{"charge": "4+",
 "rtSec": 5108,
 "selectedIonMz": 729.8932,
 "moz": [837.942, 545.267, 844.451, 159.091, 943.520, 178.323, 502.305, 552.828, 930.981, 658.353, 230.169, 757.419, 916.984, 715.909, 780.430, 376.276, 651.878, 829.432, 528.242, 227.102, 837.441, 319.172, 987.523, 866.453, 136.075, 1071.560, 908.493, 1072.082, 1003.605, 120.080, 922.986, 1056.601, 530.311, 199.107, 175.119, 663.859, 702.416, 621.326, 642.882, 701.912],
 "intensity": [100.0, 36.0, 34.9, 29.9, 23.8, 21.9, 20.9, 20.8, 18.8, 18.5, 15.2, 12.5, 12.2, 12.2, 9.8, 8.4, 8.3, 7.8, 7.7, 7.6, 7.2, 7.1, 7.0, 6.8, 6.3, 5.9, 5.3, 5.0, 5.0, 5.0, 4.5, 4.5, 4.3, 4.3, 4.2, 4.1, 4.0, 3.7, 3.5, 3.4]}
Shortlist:
* [+229.1629]-MGLK[+229.1629]DTPTQEDWLVSVLPEGSR [0.99]
Modified residues: a TMT 6/10/11-plex tag on the N-terminus and a TMT 6/10/11-plex tag on K4; Precursor error: -1.1 ppm; Intensity explained: 80%; Backbone bonds with an ion: 14 of 21; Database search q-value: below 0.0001; Organism: Homo sapiens; Neutral mass: 2915.544 Da; Order taken from the database: M1-D5, P7-T8, P18-E19, G20-S21
Peak identities:
837.94: b11²⁺
545.27: y5
844.45: y8
159.09: W immonium
943.52: y9
502.31: b5²⁺
552.83: b6²⁺
930.98: b12²⁺
658.35: y6
230.17: tag ion
757.42: y7
715.91: b9²⁺
780.43: b10²⁺
651.88: b8²⁺
829.43: b11-NH3²⁺
528.24: y5-NH3
227.10: internal PE
319.17: y3
987.52: b13²⁺
1071.56: b15-H2O²⁺
1003.61: b5
1056.60: y10
199.11: internal TP
175.12: y1

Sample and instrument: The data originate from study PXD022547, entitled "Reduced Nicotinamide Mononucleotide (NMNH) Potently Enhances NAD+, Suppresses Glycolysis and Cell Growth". Taxon: Homo sapiens. Digestion enzyme: trypsin. Fragmentation: HCD; instrument: Orbitrap Fusion Lumos.